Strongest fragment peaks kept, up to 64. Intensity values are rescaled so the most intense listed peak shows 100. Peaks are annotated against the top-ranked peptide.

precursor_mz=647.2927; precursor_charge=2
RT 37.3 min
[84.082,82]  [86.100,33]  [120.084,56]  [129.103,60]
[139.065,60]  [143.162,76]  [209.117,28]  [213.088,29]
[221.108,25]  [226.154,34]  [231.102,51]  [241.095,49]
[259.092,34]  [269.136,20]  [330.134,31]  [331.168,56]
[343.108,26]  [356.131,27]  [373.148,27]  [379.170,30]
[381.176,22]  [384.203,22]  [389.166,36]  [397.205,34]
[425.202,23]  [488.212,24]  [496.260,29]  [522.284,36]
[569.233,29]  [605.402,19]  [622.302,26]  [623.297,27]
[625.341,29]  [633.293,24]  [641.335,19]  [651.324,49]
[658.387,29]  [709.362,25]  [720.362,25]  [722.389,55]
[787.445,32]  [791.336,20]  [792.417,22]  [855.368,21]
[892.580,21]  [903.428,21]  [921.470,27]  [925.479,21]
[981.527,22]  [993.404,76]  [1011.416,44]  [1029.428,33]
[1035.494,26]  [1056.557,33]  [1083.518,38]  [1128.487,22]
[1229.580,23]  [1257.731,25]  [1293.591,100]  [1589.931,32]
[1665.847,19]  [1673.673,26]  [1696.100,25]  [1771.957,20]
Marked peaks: y10+ at 1035.49 | b2+ +EE at 259.09 | b3+ +A at 330.13 | b8+ at 855.37 | b10+ +SS at 1029.43 | b11+ +V at 1128.49 | b4-H2O+ at 425.20 | b6-H2O+ at 633.29 | b10-H2O+ at 1011.42
Sequences that fit:
* EEALAHM[+15.9949]GSSVF | 0.90
Modifications: oxidation on M7
Elemental formula: C55H84N14O20S
Precursor mass error: +0.1 ppm
Matched intensity: 12%
Bond coverage: 5 of 11
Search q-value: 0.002
From protein: NPC intracellular cholesterol transporter 1 (NPC1, O15118)
Residues: 1188-1199
Taxon: Homo sapiens
Observed mass: 1292.571 Da

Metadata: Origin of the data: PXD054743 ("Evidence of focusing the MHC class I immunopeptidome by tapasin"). The biological material was derived from Homo sapiens. Recorded for this sample: strain: LCL 721.220; material: B-lymphoblast cell line; genotype: HLA-B*44:02 with tapasin; extract: MHC class I immunoaffinity purified peptides, acid eluted; fraction: 1. No protease digestion was performed before the peptides were measured. Spectra were acquired on TripleTOF 5600.